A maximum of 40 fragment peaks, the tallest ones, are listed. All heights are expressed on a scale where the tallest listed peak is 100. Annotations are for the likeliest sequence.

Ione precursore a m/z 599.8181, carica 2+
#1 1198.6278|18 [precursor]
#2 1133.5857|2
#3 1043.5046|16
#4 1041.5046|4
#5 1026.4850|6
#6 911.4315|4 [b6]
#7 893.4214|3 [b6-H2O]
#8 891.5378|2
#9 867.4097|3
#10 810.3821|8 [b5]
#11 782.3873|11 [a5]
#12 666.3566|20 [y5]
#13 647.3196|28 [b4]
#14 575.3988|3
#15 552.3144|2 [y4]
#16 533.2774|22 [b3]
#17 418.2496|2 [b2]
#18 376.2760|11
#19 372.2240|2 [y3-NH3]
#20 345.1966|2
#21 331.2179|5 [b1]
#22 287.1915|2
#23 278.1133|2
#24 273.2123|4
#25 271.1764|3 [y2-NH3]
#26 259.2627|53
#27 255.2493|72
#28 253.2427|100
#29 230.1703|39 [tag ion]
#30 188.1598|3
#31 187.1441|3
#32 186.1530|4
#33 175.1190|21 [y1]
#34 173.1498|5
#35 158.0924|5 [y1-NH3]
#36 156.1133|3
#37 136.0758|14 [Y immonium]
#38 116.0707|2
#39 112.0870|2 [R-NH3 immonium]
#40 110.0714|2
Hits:
#1 [TMT6plex]-TSDNYTLR (99%)
Chemical formula: C48[13C]4H84N13[15N]O18 | Calculated monoisotopic mass: 1197.6193 Da | Precursor error: +2.0 ppm | Explained intensity: 41% | Bonds covered: 7 of 7 | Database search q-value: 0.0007

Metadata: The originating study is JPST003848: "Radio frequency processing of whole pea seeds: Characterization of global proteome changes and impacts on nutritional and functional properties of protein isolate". Origin (species): Lathyrus oleraceus subsp. oleraceus. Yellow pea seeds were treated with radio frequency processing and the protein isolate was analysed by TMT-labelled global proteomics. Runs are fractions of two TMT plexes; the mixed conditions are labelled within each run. Experimental condition: material: seed protein isolate. For digestion, trypsin was used. Data were collected on Q Exactive.